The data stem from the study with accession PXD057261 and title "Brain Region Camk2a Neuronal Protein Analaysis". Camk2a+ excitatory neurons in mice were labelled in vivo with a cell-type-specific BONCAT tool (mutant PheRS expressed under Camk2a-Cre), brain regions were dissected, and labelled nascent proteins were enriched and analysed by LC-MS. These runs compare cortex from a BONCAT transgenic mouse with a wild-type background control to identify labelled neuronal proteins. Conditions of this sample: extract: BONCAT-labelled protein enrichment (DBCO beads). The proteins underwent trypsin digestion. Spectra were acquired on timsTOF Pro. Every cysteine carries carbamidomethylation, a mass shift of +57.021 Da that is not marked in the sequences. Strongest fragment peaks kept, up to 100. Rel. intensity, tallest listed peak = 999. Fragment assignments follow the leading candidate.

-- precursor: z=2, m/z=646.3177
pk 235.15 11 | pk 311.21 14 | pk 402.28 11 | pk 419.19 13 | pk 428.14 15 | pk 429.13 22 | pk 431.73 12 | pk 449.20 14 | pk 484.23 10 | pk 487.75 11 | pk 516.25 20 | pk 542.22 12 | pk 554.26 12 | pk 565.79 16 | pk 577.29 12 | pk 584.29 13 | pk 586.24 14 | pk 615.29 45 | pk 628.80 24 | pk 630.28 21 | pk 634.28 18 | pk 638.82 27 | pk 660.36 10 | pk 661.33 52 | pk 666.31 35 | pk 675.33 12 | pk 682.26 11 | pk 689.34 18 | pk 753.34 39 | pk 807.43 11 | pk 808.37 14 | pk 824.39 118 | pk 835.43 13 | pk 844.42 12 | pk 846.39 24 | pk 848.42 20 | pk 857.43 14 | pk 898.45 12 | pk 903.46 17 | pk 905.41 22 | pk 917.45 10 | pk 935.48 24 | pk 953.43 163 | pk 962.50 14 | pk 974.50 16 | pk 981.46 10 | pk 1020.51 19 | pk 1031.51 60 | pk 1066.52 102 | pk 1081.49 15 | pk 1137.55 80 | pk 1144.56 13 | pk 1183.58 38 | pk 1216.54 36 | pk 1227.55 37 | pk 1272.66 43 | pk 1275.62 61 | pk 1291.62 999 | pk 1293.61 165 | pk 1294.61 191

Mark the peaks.
y3 +EDR = 419.19; y5 +NK = 661.33; y6 +Y = 824.39; y7 +E = 953.43; y8 +L = 1066.52; y9 +A = 1137.55; precursor = 1291.62

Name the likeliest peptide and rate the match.
GPALEYNKEDR
How sure: high

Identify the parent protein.
Immunoglobulin-like domain-containing receptor 2 (Ildr2, B5TVM2), residues 402 to 412.

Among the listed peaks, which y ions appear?
y3, y5, y6, y7, y8 and y9.